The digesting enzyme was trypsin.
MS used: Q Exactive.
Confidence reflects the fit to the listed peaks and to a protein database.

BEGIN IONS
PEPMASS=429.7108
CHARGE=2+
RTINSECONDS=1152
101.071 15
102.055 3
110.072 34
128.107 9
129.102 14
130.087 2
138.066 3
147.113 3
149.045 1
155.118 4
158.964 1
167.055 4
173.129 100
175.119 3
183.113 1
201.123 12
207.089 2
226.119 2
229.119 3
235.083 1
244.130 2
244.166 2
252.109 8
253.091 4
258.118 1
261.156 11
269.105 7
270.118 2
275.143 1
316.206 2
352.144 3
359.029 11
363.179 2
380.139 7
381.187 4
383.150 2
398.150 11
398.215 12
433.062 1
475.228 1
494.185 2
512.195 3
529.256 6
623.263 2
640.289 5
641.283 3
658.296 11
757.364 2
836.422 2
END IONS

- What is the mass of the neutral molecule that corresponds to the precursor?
  In daltons, 857.407, from (m/z − 1.00728) × 2.

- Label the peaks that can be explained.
  147.11 y1 +K, 261.16 y2 +N, 398.22 y3 +H, 529.26 y4 +M, 658.30 y5 +E, 757.36 y6 +V, 201.12 b2 +TV, 129.10 y1-18, 130.09 y1-17, 244.13 y2-17, 381.19 y3-17, 640.29 y5-18, 183.11 b2-18, 173.13 a2, 229.12 VE internal, 252.11 HN internal, 269.11 MH internal, 380.14 EMH-18 internal, 383.15 MHN internal, 398.15 EMH internal, 512.20 EMHN internal, 102.06 imm. E, 110.07 imm. H

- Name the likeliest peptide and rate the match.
  TVEMHNK
Certainty: near certain